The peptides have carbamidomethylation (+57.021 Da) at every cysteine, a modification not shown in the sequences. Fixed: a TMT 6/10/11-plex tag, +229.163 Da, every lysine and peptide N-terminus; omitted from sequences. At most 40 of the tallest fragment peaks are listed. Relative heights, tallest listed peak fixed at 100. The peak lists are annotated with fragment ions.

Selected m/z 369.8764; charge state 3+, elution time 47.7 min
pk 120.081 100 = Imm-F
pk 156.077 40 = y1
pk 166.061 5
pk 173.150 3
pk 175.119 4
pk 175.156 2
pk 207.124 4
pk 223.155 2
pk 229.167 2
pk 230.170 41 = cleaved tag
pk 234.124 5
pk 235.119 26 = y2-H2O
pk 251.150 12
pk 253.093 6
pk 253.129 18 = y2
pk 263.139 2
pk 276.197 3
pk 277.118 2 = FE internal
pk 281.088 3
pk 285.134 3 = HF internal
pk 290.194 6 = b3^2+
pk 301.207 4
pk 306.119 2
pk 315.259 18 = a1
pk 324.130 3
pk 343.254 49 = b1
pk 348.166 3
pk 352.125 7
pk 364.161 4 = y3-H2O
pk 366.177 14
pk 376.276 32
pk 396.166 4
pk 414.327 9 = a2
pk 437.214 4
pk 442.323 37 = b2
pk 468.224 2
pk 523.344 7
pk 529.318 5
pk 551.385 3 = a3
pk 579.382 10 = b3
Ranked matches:
1. LVHFEPH, 90%
PTMs: only the fixed ones
Chemical formula: C50[13C]4H79N12[15N]O12
Calculated monoisotopic mass: 1106.6076 Da
Precursor error: -0.2 ppm
Intensity explained: 72%
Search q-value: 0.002
Protein: Mitochondrial amidoxime-reducing component 1 (Mtarc1, Q9CW42)
Protein's organism: Mus musculus
Neutral mass: 1106.607 Da
Residues whose order the peaks leave open: F4-E5

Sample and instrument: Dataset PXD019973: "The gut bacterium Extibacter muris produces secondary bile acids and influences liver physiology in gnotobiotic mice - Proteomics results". This sample is of Mus musculus origin. The sample: material: liver. Cleavage enzyme: trypsin. Mass spectrometer: Q Exactive HF.